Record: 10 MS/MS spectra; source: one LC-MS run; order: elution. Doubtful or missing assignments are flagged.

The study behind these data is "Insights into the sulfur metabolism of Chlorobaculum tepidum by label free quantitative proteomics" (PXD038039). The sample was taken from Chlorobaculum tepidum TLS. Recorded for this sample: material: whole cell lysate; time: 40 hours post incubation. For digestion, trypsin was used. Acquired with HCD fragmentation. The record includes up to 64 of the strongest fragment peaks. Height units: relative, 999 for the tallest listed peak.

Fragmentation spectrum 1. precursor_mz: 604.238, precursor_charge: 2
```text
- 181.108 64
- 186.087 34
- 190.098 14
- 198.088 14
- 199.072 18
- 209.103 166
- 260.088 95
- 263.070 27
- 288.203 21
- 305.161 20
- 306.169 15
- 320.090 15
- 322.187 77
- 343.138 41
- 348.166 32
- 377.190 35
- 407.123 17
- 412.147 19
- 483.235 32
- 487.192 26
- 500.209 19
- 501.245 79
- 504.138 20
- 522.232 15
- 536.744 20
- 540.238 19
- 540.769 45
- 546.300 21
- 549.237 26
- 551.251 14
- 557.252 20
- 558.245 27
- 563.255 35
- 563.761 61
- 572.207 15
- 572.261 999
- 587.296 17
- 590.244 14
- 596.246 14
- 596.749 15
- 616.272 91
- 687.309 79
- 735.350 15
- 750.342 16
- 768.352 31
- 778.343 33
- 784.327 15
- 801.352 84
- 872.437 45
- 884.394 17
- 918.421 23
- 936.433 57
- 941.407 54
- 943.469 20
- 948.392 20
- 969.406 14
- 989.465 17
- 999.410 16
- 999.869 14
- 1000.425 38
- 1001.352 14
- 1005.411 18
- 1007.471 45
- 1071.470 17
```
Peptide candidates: unassigned

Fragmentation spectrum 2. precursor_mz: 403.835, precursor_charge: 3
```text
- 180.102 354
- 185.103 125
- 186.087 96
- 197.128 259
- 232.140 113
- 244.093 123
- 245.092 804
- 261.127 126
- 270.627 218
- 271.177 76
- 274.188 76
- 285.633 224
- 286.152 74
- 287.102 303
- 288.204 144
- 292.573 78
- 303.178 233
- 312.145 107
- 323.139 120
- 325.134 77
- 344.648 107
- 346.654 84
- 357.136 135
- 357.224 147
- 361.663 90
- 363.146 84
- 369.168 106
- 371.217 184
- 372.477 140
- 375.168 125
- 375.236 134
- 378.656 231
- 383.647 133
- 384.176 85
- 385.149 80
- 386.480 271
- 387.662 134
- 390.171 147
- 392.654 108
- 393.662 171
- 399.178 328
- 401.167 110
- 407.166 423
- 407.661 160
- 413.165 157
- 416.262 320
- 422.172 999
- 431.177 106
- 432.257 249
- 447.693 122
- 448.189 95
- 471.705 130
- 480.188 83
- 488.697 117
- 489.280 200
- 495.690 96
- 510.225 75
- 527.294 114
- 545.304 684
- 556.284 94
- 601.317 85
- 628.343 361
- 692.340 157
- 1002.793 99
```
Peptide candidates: unknown
A peptide near this m/z would explain some peaks: LM(+15.99)ELAGR [z=2] - 232.140 = y2+ | 261.127 = b2+ | 303.178 = y3+ | 390.171 = b3+ | 416.262 = y4+ | 545.304 = y5+ | 692.340 = y6+

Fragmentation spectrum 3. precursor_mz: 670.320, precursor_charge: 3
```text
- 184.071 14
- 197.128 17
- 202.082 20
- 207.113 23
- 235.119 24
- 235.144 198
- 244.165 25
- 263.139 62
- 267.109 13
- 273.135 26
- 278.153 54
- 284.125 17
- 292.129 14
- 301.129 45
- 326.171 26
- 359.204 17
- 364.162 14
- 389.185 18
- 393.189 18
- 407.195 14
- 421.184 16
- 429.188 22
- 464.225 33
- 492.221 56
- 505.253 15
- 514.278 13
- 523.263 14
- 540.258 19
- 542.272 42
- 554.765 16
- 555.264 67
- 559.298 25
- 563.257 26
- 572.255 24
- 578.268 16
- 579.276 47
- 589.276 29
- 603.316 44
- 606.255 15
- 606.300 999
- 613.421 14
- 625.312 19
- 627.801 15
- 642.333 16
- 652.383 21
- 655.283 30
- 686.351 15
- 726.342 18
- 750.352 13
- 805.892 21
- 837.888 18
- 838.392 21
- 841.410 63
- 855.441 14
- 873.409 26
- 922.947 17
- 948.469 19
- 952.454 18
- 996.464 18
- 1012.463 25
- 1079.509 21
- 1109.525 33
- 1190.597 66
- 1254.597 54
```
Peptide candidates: not identified

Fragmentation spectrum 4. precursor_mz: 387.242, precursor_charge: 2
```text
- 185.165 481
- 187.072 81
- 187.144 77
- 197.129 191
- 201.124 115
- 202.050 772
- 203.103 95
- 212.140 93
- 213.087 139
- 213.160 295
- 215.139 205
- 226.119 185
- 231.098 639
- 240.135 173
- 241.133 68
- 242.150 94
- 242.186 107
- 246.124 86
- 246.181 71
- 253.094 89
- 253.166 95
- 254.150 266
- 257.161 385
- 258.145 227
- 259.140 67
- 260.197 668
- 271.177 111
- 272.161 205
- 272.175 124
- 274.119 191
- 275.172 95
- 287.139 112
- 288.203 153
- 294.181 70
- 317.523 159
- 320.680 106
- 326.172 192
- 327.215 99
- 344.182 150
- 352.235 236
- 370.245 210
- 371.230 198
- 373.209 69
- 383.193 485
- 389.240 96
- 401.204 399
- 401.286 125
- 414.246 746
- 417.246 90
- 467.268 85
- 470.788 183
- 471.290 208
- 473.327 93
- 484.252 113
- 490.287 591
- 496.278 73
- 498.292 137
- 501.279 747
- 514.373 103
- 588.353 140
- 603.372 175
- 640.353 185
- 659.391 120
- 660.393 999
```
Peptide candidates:
1. LGITEIK | highly likely, 90%
Assignments:
```text
- 185.165 481 (none)
- 187.072 81 (none)
- 187.144 77 (none)
- 197.129 191 (none)
- 201.124 115 (none)
- 202.050 772 (none)
- 203.103 95 (none)
- 212.140 93 (none)
- 213.087 139 (none)
- 213.160 295 (none)
- 215.139 205 (none)
- 226.119 185 (none)
- 231.098 639 (none)
- 240.135 173 (none)
- 241.133 68 (none)
- 242.150 94 (none)
- 242.186 107 (y2-H2O+)
- 246.124 86 (none)
- 246.181 71 (none)
- 253.094 89 (none)
- 253.166 95 (none)
- 254.150 266 (none)
- 257.161 385 (none)
- 258.145 227 (none)
- 259.140 67 (none)
- 260.197 668 (y2+)
- 271.177 111 (none)
- 272.161 205 (none)
- 272.175 124 (none)
- 274.119 191 (none)
- 275.172 95 (none)
- 287.139 112 (none)
- 288.203 153 (none)
- 294.181 70 (none)
- 317.523 159 (none)
- 320.680 106 (none)
- 326.172 192 (none)
- 327.215 99 (none)
- 344.182 150 (none)
- 352.235 236 (none)
- 370.245 210 (none)
- 371.230 198 (y3-H2O+)
- 373.209 69 (none)
- 383.193 485 (none)
- 389.240 96 (y3+)
- 401.204 399 (none)
- 401.286 125 (none)
- 414.246 746 (none)
- 417.246 90 (none)
- 467.268 85 (none)
- 470.788 183 (none)
- 471.290 208 (none)
- 473.327 93 (none)
- 484.252 113 (none)
- 490.287 591 (y4+)
- 496.278 73 (b5-H2O+)
- 498.292 137 (none)
- 501.279 747 (none)
- 514.373 103 (none)
- 588.353 140 (none)
- 603.372 175 (y5+)
- 640.353 185 (none)
- 659.391 120 (none)
- 660.393 999 (y6+)
```

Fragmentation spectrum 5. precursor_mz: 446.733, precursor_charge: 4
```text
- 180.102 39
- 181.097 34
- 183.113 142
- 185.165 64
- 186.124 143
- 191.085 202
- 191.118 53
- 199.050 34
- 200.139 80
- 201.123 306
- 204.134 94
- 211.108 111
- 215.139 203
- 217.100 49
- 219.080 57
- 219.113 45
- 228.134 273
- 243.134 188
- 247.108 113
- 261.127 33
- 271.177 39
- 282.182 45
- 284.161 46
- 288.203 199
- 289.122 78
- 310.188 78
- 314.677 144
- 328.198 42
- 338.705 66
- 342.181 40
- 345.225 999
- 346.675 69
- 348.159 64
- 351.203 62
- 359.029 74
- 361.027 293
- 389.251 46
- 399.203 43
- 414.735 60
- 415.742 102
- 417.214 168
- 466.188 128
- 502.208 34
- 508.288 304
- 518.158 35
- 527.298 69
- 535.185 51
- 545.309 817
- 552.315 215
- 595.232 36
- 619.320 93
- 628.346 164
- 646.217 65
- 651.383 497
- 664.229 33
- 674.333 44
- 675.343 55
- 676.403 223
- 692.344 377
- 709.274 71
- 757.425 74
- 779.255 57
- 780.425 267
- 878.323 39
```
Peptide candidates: no reliable match

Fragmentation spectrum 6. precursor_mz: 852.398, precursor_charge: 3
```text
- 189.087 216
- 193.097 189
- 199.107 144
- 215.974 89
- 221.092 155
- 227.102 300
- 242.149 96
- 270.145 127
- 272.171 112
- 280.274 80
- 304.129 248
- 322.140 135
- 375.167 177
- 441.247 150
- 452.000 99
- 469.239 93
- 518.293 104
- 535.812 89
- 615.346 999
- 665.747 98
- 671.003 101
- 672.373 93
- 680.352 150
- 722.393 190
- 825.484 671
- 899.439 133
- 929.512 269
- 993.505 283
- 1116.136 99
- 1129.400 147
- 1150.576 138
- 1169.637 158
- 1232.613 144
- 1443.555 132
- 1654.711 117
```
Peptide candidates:
1. STVPEEDFSGNHDDSLPLPSGGGLK | about even, 60%
2. none of these | about even, 40%
Assignments:
```text
- 189.087 216 (b2+)
- 193.097 189 (none)
- 199.107 144 (none)
- 215.974 89 (none)
- 221.092 155 (none)
- 227.102 300 (none)
- 242.149 96 (none)
- 270.145 127 (b3-H2O+)
- 272.171 112 (none)
- 280.274 80 (none)
- 304.129 248 (none)
- 322.140 135 (none)
- 375.167 177 (none)
- 441.247 150 (none)
- 452.000 99 (none)
- 469.239 93 (int. PSGGGL)
- 518.293 104 (y6+)
- 535.812 89 (none)
- 615.346 999 (y7+)
- 665.747 98 (none)
- 671.003 101 (none)
- 672.373 93 (none)
- 680.352 150 (none)
- 722.393 190 (none)
- 825.484 671 (y9+)
- 899.439 133 (y18++)
- 929.512 269 (none)
- 993.505 283 (none)
- 1116.136 99 (none)
- 1129.400 147 (none)
- 1150.576 138 (none)
- 1169.637 158 (none)
- 1232.613 144 (none)
- 1443.555 132 (none)
- 1654.711 117 (none)
```

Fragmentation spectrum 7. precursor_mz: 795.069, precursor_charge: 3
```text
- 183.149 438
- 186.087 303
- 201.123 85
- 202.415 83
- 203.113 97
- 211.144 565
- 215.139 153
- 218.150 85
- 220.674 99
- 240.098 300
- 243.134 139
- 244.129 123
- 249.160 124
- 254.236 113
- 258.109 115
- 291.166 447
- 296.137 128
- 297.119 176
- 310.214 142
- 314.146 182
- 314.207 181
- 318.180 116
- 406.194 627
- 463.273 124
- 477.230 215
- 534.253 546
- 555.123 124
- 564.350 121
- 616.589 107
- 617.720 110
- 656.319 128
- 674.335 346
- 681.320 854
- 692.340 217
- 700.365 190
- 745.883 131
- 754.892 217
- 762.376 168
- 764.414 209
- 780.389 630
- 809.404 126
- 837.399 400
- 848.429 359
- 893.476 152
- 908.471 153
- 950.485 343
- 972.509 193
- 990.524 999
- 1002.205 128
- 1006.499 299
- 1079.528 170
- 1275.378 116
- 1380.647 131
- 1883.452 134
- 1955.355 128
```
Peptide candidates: no confident match

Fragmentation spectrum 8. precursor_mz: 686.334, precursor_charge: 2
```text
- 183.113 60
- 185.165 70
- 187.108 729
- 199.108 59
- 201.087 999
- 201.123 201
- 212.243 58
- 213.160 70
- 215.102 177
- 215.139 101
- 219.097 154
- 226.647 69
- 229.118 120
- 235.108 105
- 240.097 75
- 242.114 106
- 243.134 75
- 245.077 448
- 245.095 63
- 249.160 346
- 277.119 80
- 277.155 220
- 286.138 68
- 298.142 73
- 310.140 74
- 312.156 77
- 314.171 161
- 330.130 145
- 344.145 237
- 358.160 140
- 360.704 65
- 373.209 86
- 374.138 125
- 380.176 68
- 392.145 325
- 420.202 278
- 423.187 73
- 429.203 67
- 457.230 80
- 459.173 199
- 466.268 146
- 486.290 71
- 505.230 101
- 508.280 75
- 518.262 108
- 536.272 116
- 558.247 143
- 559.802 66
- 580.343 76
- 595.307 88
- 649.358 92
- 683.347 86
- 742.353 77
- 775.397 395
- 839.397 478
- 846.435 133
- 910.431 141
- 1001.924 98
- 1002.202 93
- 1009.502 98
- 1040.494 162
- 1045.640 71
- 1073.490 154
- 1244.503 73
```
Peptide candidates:
1. YLSTALFEDIEA | more likely than not, 75%
2. none of these | less likely, 25%
Assignments:
```text
- 183.113 60 (none)
- 185.165 70 (none)
- 187.108 729 (none)
- 199.108 59 (none)
- 201.087 999 (y2-H2O+)
- 201.123 201 (none)
- 212.243 58 (none)
- 213.160 70 (none)
- 215.102 177 (none)
- 215.139 101 (none)
- 219.097 154 (y2+)
- 226.647 69 (none)
- 229.118 120 (none)
- 235.108 105 (none)
- 240.097 75 (none)
- 242.114 106 (none)
- 243.134 75 (none)
- 245.077 448 (none)
- 245.095 63 (none)
- 249.160 346 (a2+)
- 277.119 80 (none)
- 277.155 220 (b2+)
- 286.138 68 (none)
- 298.142 73 (none)
- 310.140 74 (none)
- 312.156 77 (none)
- 314.171 161 (y3-H2O+)
- 330.130 145 (none)
- 344.145 237 (none)
- 358.160 140 (int. EDI)
- 360.704 65 (none)
- 373.209 86 (int. LSTA)
- 374.138 125 (int. FED-H2O)
- 380.176 68 (none)
- 392.145 325 (int. FED)
- 420.202 278 (none)
- 423.187 73 (none)
- 429.203 67 (y4-H2O+)
- 457.230 80 (none)
- 459.173 199 (none)
- 466.268 146 (none)
- 486.290 71 (none)
- 505.230 101 (int. LFED)
- 508.280 75 (a5+)
- 518.262 108 (b5-H2O+)
- 536.272 116 (b5+)
- 558.247 143 (none)
- 559.802 66 (none)
- 580.343 76 (none)
- 595.307 88 (none)
- 649.358 92 (b6+)
- 683.347 86 (none)
- 742.353 77 (none)
- 775.397 395 (none)
- 839.397 478 (none)
- 846.435 133 (none)
- 910.431 141 (none)
- 1001.924 98 (none)
- 1002.202 93 (none)
- 1009.502 98 (none)
- 1040.494 162 (b9+)
- 1045.640 71 (none)
- 1073.490 154 (none)
- 1244.503 73 (none)
```
Probably mixed in: DVDEVIAEIYAPM(+15.99)ETFAK [z=3] - 215.102 = b2+ | 330.130 = b3+ | 459.173 = b4+ | 466.268 = y4+ | 595.307 = y5+ | 839.397 = y7+ | 910.431 = y8+

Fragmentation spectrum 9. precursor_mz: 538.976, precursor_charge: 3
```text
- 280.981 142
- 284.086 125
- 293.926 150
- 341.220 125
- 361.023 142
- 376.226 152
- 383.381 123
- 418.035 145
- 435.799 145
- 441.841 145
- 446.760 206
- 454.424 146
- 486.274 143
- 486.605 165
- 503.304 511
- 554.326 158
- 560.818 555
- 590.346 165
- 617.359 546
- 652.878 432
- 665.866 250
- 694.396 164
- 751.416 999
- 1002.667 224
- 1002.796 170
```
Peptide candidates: no reliable match

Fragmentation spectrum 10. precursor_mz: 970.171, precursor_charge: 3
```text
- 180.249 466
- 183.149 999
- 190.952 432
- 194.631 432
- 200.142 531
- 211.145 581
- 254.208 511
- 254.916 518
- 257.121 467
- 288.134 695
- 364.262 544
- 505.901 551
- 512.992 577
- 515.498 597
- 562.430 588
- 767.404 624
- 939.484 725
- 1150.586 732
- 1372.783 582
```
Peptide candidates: not identified